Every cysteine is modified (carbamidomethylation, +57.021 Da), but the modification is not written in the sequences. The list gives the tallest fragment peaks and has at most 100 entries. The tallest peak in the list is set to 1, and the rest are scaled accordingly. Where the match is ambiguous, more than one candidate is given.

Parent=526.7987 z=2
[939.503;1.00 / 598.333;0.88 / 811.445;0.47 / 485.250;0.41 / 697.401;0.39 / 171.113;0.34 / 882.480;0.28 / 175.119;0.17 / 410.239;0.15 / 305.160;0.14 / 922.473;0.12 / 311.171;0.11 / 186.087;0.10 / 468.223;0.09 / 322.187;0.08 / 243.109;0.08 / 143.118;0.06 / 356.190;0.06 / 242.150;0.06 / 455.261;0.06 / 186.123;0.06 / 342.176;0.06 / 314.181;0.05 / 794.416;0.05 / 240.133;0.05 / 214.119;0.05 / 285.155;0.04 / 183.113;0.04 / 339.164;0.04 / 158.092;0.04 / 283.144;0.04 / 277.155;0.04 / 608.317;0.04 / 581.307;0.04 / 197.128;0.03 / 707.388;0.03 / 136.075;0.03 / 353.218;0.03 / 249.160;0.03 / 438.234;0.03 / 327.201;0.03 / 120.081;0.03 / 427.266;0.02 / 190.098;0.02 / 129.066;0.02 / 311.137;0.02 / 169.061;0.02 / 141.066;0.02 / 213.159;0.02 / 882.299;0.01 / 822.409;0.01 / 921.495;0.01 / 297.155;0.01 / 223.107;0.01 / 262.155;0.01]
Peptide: LGANVLYFR
Confidence in the match: near certain, 99%
Other possibilities: none
Modified residues: none; Calculated mass: 1051.5815 Da; Mass error: +1.3 ppm; Explained intensity: 89%; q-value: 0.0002; Protein: Uncharacterized protein LOC408421 (408421, A0A7M7RBU2); Location: 113-121; Taxon: Apis mellifera; Neutral mass: 1051.583 Da; Stretches of unproven order: none
Fragment ions: imm(F) = 120.081; int. GA = 129.066; imm(Y) = 136.075; a2 = 143.118; y1-NH3 = 158.092; b2 = 171.113; y1 = 175.119; int. AN = 186.087; int. NV-CO = 186.123; int. VL = 213.159; int. NV = 214.119; b3 = 242.150; int. GAN = 243.109; int. LY-CO = 249.160; int. LY = 277.155; int. YF-CO = 283.144; int. ANV = 285.155; y2-NH3 = 305.160; int. YF = 311.137; y2 = 322.187; int. NVL = 327.201; b4-NH3 = 339.164; int. GANV = 342.176; b4 = 356.190; a5 = 427.266; b5-NH3 = 438.234; b5 = 455.261; y3-NH3 = 468.223; y3 = 485.250; y4-NH3 = 581.307; y4 = 598.333; y5 = 697.401; y6-NH3 = 794.416; y6 = 811.445; y7 = 882.480; y8-NH3 = 922.473; y8 = 939.503

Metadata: The biological source of the sample is Apis mellifera. Proteolysis: trypsin. Acquisition instrument: Q Exactive.